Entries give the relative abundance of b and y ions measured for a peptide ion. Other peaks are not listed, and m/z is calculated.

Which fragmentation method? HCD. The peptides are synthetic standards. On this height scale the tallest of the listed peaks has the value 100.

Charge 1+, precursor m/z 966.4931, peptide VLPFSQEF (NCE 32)
<pre>
[166.0863 20] <y(1)>
[213.1598 13] <b(2)>
[295.1288 14] <y(2)>
[310.2125 8] <b(3)>
[423.1874 8] <y(3)>
[510.2195 11] <y(4)>
[754.3406 100] <y(6)>
[801.4141 3] <b(7)>
[867.4247 4] <y(7)>
</pre>

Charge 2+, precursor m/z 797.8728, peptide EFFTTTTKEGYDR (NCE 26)
<pre>
[175.1190 31] <y(1)>
[277.1183 43] <b(2)>
[290.1459 2] <y(2)>
[424.1867 17] <b(3)>
[510.2307 27] <y(4)>
[525.2344 11] <b(4)>
[535.7593 15] <y(9) 2+>
[586.2831 49] <y(10) 2+>
[626.2820 2] <b(5)>
[639.2733 31] <y(5)>
[659.8173 100] <y(11) 2+>
[733.3515 33] <y(12) 2+>
[767.3682 39] <y(6)>
[868.4159 42] <y(7)>
[969.4636 60] <y(8)>
[1070.5112 63] <y(9)>
[1085.5150 7] <b(9)>
[1171.5590 47] <y(10)>
[1318.6273 24] <y(11)>
[1420.6267 9] <b(12)>
</pre>

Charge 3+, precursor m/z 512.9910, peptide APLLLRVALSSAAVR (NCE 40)
<pre>
[169.0972 19] <b(2)>
[175.1190 21] <y(1)>
[274.1874 2] <y(2)>
[282.1812 5] <b(3)>
[332.7289 2] <b(6) 2+>
[345.2245 6] <y(3)>
[382.2631 6] <b(7) 2+>
[395.2653 1] <b(4)>
[416.2616 8] <y(4)>
[503.2936 12] <y(5)>
[515.3118 6] <y(10) 2+>
[571.8538 30] <y(11) 2+>
[590.3256 24] <y(6)>
[628.3959 88] <y(12) 2+>
[664.4504 2] <b(6)>
[684.9379 100] <y(13) 2+>
[703.4097 9] <y(7)>
[733.4643 17] <y(14) 2+>
[763.5189 4] <b(7)>
[774.4468 8] <y(8)>
[834.5560 2] <b(8)>
[873.5153 7] <y(9)>
</pre>

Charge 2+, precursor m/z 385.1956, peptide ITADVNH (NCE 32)
<pre>
[156.0768 100] <y(1)>
[215.1390 19] <b(2)>
[270.1197 78] <y(2)>
[369.1881 25] <y(3)>
[484.2150 27] <y(4)>
[555.2521 37] <y(5)>
[656.2998 43] <y(6)>
</pre>

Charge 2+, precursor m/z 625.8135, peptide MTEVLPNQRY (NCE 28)
<pre>
[233.0954 12] <b(2)>
[338.1823 1] <y(2)>
[339.1719 6] <y(5) 2+>
[362.1380 24] <b(3)>
[395.7140 3] <y(6) 2+>
[461.2065 21] <b(4)>
[574.2905 4] <b(5)>
[580.2838 3] <y(4)>
[677.3365 100] <y(5)>
[790.4206 33] <y(6)>
[889.4890 15] <y(7)>
[1018.5316 14] <y(8)>
[1119.5793 4] <y(9)>
</pre>

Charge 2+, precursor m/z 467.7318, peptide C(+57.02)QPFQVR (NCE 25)
<pre>
[175.1190 2] <y(1)>
[274.1874 2] <y(2)>
[289.0965 29] <b(2)>
[323.6872 9] <y(5) 2+>
[402.2459 3] <y(3)>
[549.3143 3] <y(4)>
[646.3671 100] <y(5)>
</pre>

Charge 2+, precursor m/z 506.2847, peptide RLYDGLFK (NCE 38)
<pre>
[147.1128 78] <y(1)>
[270.1924 5] <b(2)>
[274.6450 1] <b(4) 2+>
[294.1812 48] <y(2)>
[303.1557 1] <b(5) 2+>
[407.2653 2] <y(3)>
[433.2558 8] <b(3)>
[464.2867 9] <y(4)>
[548.2827 79] <b(4)>
[605.3042 100] <b(5)>
[718.3882 65] <b(6)>
[742.3770 1] <y(6)>
[855.4611 1] <y(7)>
[865.4567 10] <b(7)>
</pre>

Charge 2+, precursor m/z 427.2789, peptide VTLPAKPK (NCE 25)
<pre>
[201.1234 21] <b(2)>
[244.1656 4] <y(2)>
[270.6788 13] <y(5) 2+>
[327.2209 23] <y(6) 2+>
[372.2605 2] <y(3)>
[377.7447 4] <y(7) 2+>
[443.2976 3] <y(4)>
[540.3504 100] <y(5)>
[653.4344 34] <y(6)>
[754.4822 13] <y(7)>
</pre>

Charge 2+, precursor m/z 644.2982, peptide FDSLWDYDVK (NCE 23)
<pre>
[147.1128 6] <y(1)>
[246.1812 14] <y(2)>
[263.1026 47] <b(2)>
[350.1347 28] <b(3)>
[361.2082 5] <y(3)>
[413.1925 2] <y(6) 2+>
[463.2187 11] <b(4)>
[469.7346 1] <y(7) 2+>
[513.2505 4] <y(8) 2+>
[524.2715 10] <y(4)>
[639.2985 30] <y(5)>
[649.2980 6] <b(5)>
[764.3250 3] <b(6)>
[825.3777 100] <y(6)>
[927.3883 2] <b(7)>
[938.4618 17] <y(7)>
[1025.4939 69] <y(8)>
[1042.4153 5] <b(8)>
[1140.5208 16] <y(9)>
[1141.4836 5] <b(9)>
</pre>

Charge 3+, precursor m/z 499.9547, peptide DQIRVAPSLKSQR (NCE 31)
<pre>
[175.1190 14] <y(1)>
[244.0928 14] <b(2)>
[259.6559 21] <y(4) 2+>
[316.1979 14] <y(5) 2+>
[342.1954 14] <b(6) 2+>
[390.2096 100] <y(3)>
[390.7218 14] <b(7) 2+>
[408.2403 50] <y(7) 2+>
[513.2780 14] <b(4)>
[518.3045 100] <y(4)>
[571.3436 14] <y(10) 2+>
[612.3464 21] <b(5)>
[627.8857 29] <y(11) 2+>
[631.3886 21] <y(5)>
[683.3835 64] <b(6)>
[718.4206 29] <y(6)>
[815.4734 29] <y(7)>
[867.4683 43] <b(8)>
[980.5524 29] <b(9)>
</pre>